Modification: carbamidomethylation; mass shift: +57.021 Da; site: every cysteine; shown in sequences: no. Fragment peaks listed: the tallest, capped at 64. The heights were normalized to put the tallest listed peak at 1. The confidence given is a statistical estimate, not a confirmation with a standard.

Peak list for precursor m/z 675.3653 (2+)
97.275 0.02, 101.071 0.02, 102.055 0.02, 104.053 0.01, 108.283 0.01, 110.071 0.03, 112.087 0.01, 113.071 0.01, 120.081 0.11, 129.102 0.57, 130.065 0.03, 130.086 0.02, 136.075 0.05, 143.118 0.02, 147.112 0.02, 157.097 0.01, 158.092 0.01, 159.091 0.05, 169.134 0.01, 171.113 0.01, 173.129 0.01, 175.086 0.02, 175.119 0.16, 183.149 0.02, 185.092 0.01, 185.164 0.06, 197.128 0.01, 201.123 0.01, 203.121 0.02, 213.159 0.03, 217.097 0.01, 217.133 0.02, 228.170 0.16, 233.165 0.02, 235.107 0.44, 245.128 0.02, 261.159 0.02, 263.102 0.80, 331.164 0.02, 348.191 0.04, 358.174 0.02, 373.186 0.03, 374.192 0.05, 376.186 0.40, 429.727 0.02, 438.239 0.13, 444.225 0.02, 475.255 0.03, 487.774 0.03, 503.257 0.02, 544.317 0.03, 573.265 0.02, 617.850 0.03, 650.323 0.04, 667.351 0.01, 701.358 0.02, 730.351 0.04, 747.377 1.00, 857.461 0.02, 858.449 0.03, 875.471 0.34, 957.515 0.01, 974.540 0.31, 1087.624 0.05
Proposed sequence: DFIVKPFQAER
Chance of being right: 99%
Modified residues: none
Elemental formula: C63H96N16O17
Precursor error: +1.6 ppm
Explained intensity: 81%
Cleavages seen: 8 of 10
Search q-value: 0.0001
Source protein: Stage 0 sporulation protein A homolog (cheY_2, C7GBU6)
Protein positions: 99-109
Organism: Roseburia intestinalis
Peak identities: 101.071: Q immonium, 102.055: E immonium, 112.087: R-NH3 immonium, 120.081: F immonium, 158.092: y1-NH3, 175.119: y1, 185.164: int(IV-CO), 213.159: int(IV), 217.133: int(PF-CO), 228.170: int(VK), 233.165: int(FI-CO), 235.107: a2, 245.128: int(PF), 261.159: int(FI), 263.102: b2, 348.191: a3, 358.174: b3-H2O, 373.186: int(PFQ), 374.192: y6++, 376.186: b3, 429.727: y7-NH3++, 438.239: y7++, 444.225: int(PFQA), 475.255: b4, 487.774: y8++, 503.257: y4, 544.317: y9++, 573.265: int(PFQAE), 617.850: y10++, 650.323: y5, 730.351: y6-NH3, 747.377: y6, 857.461: y7-H2O, 858.449: y7-NH3, 875.471: y7, 957.515: b8-H2O, 974.540: y8, 1087.624: y9

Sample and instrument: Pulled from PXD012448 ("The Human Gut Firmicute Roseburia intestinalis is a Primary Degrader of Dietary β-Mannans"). Organism(s): Roseburia intestinalis L1-82. Sample details: strain: L1-82; genome: PRJNA30005; medium: YCFA with 0.5% glucose; time: mid-exponential phase. Peptides were generated by digestion with trypsin. Data were collected with HCD fragmentation on Q Exactive.